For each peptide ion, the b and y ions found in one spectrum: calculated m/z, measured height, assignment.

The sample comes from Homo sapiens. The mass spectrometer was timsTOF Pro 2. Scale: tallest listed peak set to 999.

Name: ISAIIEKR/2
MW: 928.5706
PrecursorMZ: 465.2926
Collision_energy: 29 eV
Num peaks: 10
272.160 103 b3+
303.214 176 y2+
385.245 271 b4+
432.257 363 y3+
498.329 137 b5+
545.341 999 y4+
658.425 276 y5+
729.462 550 y6+
755.466 31 b7+
816.494 491 y7+

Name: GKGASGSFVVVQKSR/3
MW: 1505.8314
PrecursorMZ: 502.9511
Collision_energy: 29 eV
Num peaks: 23
259.656 281 y4++
262.151 361 y2+
273.138 129 b7++
309.190 138 y5++
358.724 178 y6++
390.246 392 y3+
458.236 357 b6+
518.305 830 y4+
525.309 62 y9++
545.268 250 b7+
597.336 107 y11++
617.373 999 y5+
632.854 263 y12++
661.365 58 y13++
692.336 446 b8+
716.441 602 y6+
791.405 156 b9+
815.510 54 y7+
890.473 45 b10+
962.578 227 y8+
1049.610 45 y9+
1106.632 227 y10+
1193.664 58 y11+

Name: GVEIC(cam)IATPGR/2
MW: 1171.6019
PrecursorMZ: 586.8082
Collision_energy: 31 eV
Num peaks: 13
286.140 180 b3+
329.193 533 y3+
399.224 327 b4+
430.241 275 y4+
501.278 999 y5+
559.254 213 b5+
614.362 691 y6+
672.339 73 b6+
743.376 110 b7+
774.393 749 y7+
887.477 283 y8+
998.498 81 b10+
1016.519 129 y9+

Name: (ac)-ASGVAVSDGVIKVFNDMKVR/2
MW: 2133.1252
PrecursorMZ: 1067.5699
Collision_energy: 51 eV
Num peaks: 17
357.177 580 b4+
428.214 741 b5+
527.282 161 b6+
533.323 660 y4+
614.314 774 b7+
729.341 741 b8+
762.393 693 y6+
786.363 177 b9+
885.431 758 b10+
909.461 999 y7+
998.515 193 b11+
1008.530 516 y8+
1136.625 516 y9+
1249.708 403 y10+
1405.798 161 y12+
1601.817 580 b16+
1607.857 177 y14+

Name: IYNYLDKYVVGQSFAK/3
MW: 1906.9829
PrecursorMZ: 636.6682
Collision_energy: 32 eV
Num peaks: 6
554.261 580 b4+
637.330 161 y6+
736.399 693 y7+
897.957 999 y15++
998.531 758 y9+
1241.652 210 y11+

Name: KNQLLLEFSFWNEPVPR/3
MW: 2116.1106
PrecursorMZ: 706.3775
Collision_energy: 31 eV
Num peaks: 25
234.650 360 y4++
272.172 270 y2+
356.193 556 y6++
371.240 180 y3+
449.233 443 y7++
468.293 999 y4+
484.288 173 b4+
493.787 233 b8++
522.767 300 y8++
537.303 165 b9++
566.283 315 y9++
597.336 413 y5+
597.372 180 b5+
639.817 353 y10++
704.338 173 y11++
710.456 398 b6+
711.378 909 y6+
839.499 488 b7+
897.458 608 y7+
986.567 225 b8+
1044.526 270 y8+
1073.599 421 b9+
1131.558 75 y9+
1220.667 218 b10+
1278.627 278 y10+

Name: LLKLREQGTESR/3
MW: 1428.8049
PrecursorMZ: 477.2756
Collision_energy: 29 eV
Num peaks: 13
262.151 436 y2+
312.731 189 b5++
391.194 164 y3+
481.736 238 y8++
492.241 201 y4+
538.278 469 y9++
549.263 115 y5+
602.326 999 y10++
624.456 177 b5+
628.354 193 b11++
658.868 201 y11++
677.321 333 y6+
806.364 127 y7+

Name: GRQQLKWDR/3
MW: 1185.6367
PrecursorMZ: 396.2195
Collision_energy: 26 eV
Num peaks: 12
290.146 346 y2+
292.169 313 b5++
342.188 373 b3+
359.206 466 y5++
449.256 466 b7++
470.247 913 b4+
476.225 999 y3+
506.770 853 b8++
565.315 266 y8++
583.331 346 b5+
604.320 579 y4+
711.426 213 b6+

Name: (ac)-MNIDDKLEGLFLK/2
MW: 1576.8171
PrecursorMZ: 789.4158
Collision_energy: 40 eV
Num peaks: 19
260.197 415 y2+
288.101 999 b2+
401.185 454 b3+
407.265 376 y3+
516.212 208 b4+
520.349 467 y4+
577.371 584 y5+
631.239 623 b5+
706.413 636 y6+
759.334 376 b6+
819.497 636 y7+
872.418 130 b7+
947.592 169 y8+
1001.461 285 b8+
1058.482 415 b9+
1062.619 156 y9+
1177.646 714 y10+
1290.730 260 y11+
1318.635 804 b11+

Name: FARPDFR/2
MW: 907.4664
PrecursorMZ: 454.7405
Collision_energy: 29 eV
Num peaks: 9
175.119 221 y1+
322.187 999 y2+
375.214 412 b3+
437.214 92 y3+
472.267 98 b4+
534.267 645 y4+
587.294 876 b5+
690.368 71 y5+
734.362 108 b6+

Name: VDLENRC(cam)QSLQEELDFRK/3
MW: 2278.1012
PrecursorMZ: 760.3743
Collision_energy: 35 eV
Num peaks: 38
215.103 344 b2+
328.187 453 b3+
339.700 495 y5++
404.222 839 y6++
444.206 84 b7++
450.282 932 y3+
457.229 210 b4+
468.743 705 y7++
508.235 84 b8++
532.772 479 y8++
551.751 999 b9++
565.309 470 y4+
571.272 92 b5+
589.314 571 y9++
608.293 101 b10++
632.830 437 y10++
672.322 92 b11++
678.393 470 y5+
727.373 227 b6+
736.844 369 b12++
801.365 311 b13++
807.436 395 y6+
854.925 327 y13++
887.404 168 b7+
911.947 193 y14++
915.420 92 b15++
936.479 621 y7+
976.468 579 y15++
1015.463 260 b8+
1033.010 613 y16++
1064.537 646 y8+
1067.005 218 b17++
1090.524 470 y17++
1102.495 193 b9+
1177.621 168 y9+
1215.579 92 b10+
1264.653 92 y10+
1343.637 84 b11+

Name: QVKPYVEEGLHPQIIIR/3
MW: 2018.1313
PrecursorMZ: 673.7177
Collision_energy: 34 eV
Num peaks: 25
370.245 397 y6++
401.287 152 y3+
438.774 86 y7++
453.282 78 b4+
495.316 89 y8++
514.371 43 y4+
515.764 140 b9++
523.827 222 y9++
588.348 218 y10++
642.430 89 y5+
652.870 97 y11++
702.404 233 y12++
739.482 999 y6+
783.936 101 y13++
832.462 47 y14++
844.456 202 b7+
876.541 299 y7+
896.509 97 y15++
989.625 109 y8+
1030.520 113 b9+
1046.647 148 y9+
1143.604 39 b10+
1175.690 163 y10+
1304.732 105 y11+
1403.801 140 y12+

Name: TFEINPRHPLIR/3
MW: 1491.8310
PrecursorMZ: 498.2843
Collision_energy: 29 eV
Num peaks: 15
249.123 452 b2+
288.203 153 y2+
378.166 159 b3+
396.254 423 y6++
401.287 212 y3+
444.780 435 y7++
498.340 582 y4+
501.801 59 y8++
558.343 594 y9++
622.865 999 y10++
635.399 288 y5+
696.399 170 y11++
702.346 194 b6+
888.553 135 y7+
1002.596 353 y8+

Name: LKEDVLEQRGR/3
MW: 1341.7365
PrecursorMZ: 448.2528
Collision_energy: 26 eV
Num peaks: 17
242.186 196 b2+
258.654 423 y4++
371.229 398 b3+
379.717 343 y6++
429.251 343 y7++
478.258 300 b8++
486.256 67 b4+
486.765 784 y8++
516.300 61 y4+
551.286 650 y9++
556.309 239 b9++
584.820 74 b10++
585.324 460 b5+
615.333 999 y10++
698.408 159 b6+
758.427 74 y6+
955.509 227 b8+